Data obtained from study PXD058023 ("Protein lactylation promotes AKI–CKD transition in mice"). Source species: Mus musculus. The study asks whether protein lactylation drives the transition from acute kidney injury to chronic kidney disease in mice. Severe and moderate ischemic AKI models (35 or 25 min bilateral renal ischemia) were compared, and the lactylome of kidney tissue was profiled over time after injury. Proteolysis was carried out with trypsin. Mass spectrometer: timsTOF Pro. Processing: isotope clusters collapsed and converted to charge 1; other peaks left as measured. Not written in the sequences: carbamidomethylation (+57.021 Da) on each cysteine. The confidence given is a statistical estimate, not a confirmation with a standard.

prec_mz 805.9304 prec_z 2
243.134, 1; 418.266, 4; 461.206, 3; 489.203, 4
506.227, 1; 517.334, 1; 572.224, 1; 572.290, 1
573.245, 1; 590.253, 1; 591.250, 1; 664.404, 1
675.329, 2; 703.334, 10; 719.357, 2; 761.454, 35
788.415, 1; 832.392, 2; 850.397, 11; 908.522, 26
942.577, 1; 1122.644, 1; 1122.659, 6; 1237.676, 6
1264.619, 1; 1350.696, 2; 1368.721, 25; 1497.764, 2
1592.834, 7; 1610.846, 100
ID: LEMDK[+86.0368]FPFVALSK 90%
Formula: C76H119N15O21S
Theoretical neutral mass: 1609.8426 Da
Bond coverage: 10 of 12
Labelled peaks: parent = 1610.846 | y7 = 761.454 | y8 = 908.522 | y11 = 1368.721 | b6 = 850.397 | b5 = 703.334 | y10 = 1237.676 | y9 = 1122.659 | y4 = 418.266 | b4 = 489.203 | a4 = 461.206 | y12 = 1497.764 | y11-H2O = 1350.696 | b6-H2O = 832.392 | y6 = 664.404 | b2 = 243.134 | y5 = 517.334 | b10 = 1264.619